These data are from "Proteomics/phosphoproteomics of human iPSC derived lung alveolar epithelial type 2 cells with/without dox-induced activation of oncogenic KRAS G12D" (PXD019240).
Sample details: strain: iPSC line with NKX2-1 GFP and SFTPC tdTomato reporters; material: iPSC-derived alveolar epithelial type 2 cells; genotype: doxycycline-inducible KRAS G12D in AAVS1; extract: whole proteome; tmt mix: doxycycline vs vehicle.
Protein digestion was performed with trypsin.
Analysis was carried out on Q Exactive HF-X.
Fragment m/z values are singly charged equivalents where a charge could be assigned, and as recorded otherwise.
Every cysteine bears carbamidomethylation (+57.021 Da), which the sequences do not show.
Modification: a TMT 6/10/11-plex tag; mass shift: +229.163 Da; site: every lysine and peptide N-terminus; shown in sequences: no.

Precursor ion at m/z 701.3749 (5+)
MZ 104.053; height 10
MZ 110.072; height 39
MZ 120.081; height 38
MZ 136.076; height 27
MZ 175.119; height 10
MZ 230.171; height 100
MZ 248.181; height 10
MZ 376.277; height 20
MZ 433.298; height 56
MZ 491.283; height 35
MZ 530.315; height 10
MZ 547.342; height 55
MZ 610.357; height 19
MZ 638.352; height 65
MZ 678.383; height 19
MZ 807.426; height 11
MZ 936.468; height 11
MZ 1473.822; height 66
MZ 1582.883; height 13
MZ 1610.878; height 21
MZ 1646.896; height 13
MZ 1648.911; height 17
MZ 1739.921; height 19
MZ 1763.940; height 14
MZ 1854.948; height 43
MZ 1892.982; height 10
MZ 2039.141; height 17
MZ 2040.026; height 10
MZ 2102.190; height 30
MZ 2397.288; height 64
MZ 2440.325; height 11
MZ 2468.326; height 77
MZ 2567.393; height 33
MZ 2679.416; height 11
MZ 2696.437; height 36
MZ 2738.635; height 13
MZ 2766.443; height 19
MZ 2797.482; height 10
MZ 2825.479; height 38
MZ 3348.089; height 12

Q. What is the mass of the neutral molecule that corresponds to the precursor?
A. Using (m/z − 1.00728) × 5, the mass is 3501.838 Da.

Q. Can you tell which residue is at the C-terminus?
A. K, lysine.

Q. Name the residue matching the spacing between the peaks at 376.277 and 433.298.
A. Delta = 57.021; match: glycine (G) (residue mass 57.021).

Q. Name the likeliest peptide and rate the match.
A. GFGFVSYEKHEDANKAVEEMNGK (99%)

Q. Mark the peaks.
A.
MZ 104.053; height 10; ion Imm-M
MZ 110.072; height 39; ion Imm-H
MZ 120.081; height 38; ion Imm-F
MZ 136.076; height 27; ion Imm-Y
MZ 175.119; height 10; ion none
MZ 230.171; height 100; ion tag ion
MZ 248.181; height 10; ion none
MZ 376.277; height 20; ion y1
MZ 433.298; height 56; ion y2
MZ 491.283; height 35; ion b3
MZ 530.315; height 10; ion y3-NH3
MZ 547.342; height 55; ion y3
MZ 610.357; height 19; ion a4
MZ 638.352; height 65; ion b4
MZ 678.383; height 19; ion y4
MZ 807.426; height 11; ion y5
MZ 936.468; height 11; ion y6
MZ 1473.822; height 66; ion b9
MZ 1582.883; height 13; ion a10
MZ 1610.878; height 21; ion b10
MZ 1646.896; height 13; ion none
MZ 1648.911; height 17; ion y11
MZ 1739.921; height 19; ion b11
MZ 1763.940; height 14; ion y12
MZ 1854.948; height 43; ion b12
MZ 1892.982; height 10; ion y13
MZ 2039.141; height 17; ion none
MZ 2040.026; height 10; ion b14
MZ 2102.190; height 30; ion none
MZ 2397.288; height 64; ion b15
MZ 2440.325; height 11; ion a16
MZ 2468.326; height 77; ion b16
MZ 2567.393; height 33; ion b17
MZ 2679.416; height 11; ion y17
MZ 2696.437; height 36; ion b18
MZ 2738.635; height 13; ion none
MZ 2766.443; height 19; ion y18
MZ 2797.482; height 10; ion a19
MZ 2825.479; height 38; ion b19
MZ 3348.089; height 12; ion none

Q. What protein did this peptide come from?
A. Polyadenylate-binding protein 4 (PABPC4, Q13310), residues 232 to 254.

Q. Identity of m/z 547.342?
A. m/z 547.342 represents y3, namely the last 3 residues (NGK), charge 1+.

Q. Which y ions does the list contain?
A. y1, y2, y3, y4, y5, y6, y11, y12, y13, y17 and y18.